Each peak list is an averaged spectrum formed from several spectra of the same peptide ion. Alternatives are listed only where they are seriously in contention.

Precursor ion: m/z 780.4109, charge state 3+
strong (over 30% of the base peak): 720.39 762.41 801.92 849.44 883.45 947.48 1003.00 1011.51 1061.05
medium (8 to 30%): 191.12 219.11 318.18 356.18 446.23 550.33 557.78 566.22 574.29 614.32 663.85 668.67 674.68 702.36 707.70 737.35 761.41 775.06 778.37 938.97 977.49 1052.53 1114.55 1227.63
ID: AFVQQYYLVLHQSPDLVYR
Probability correct: 99%
PTMs: none | Elemental formula: C111H163N27O29 | Calculated monoisotopic mass: 2338.2110 Da | Order taken from the database: A1-F2, P14-D15, L16-R19
Fragment annotation: {"550.33": "y_4+", "762.41": "y_6+", "849.44": "y_7+", "977.49": "y_8+", "1114.55": "y_9+", "557.78": "y_9++", "1227.63": "y_10+", "614.32": "y_10++", "663.85": "y_11++", "720.39": "y_12++", "801.92": "y_13++", "883.45": "y_14++", "947.48": "y_15++", "1011.51": "y_16++", "674.68": "y_16+++", "1061.05": "y_17++", "707.70": "y_17+++", "219.11": "b_2+", "318.18": "b_3+", "446.23": "b_4+", "574.29": "b_5+", "737.35": "b_6+", "938.97": "y_15-NH3++", "1003.00": "y_16-NH3++", "1052.53": "y_17-NH3++", "191.12": "a_2+", "356.18": "internal VQQ"}

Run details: Biological source: Zea mays. The experiment used CID for fragmentation.